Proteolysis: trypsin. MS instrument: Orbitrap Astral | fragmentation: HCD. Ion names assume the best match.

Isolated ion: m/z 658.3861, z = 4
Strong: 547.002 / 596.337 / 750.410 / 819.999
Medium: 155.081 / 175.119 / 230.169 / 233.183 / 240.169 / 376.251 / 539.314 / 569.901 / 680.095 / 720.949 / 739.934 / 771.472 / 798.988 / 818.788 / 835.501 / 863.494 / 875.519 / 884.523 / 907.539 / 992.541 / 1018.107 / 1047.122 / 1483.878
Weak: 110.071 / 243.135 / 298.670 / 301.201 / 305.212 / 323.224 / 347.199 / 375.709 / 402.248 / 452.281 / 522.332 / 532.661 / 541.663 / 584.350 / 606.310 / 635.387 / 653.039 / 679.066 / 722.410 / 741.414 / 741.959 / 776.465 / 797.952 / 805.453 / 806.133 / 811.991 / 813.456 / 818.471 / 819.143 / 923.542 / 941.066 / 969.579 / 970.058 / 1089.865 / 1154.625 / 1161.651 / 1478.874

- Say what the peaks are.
  m/z 175.119: y1 +R
m/z 569.901: y4++ +VK[TMTpro]K[TMTpro]
m/z 720.949: y7++ +GNM
m/z 771.472: y8++ +T
m/z 819.999: y9++ +P
m/z 547.002: y9+++
m/z 884.523: y10++ +E
m/z 941.066: y11++ +I
m/z 969.579: y12++ +G
m/z 1018.107: y13++ +P
m/z 679.066: y13+++
m/z 376.251: b1 +[TMTpro]-A
m/z 539.314: b2 +Y
m/z 596.337: b3 +G
m/z 750.410: b5 +PG
m/z 863.494: b6 +I
m/z 992.541: b7 +E
m/z 875.519: y10-H2O++
m/z 722.410: a5
m/z 835.501: a6
m/z 155.081: internal GP
m/z 243.135: internal IE
m/z 305.212: cleaved tag

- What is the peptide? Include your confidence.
  - [TMTpro]-AYGPGIEPTGNMVK[TMTpro]K[TMTpro]R, near certain, 99%

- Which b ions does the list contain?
  b1, b2, b3, b5, b6 and b7.

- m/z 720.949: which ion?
  m/z 720.949 is labelled y7++, which refers to the last 7 residues (GNMVKKR), charge 2+.

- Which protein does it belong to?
  Filamin-A (FLNA, P21333), residues 286 to 301.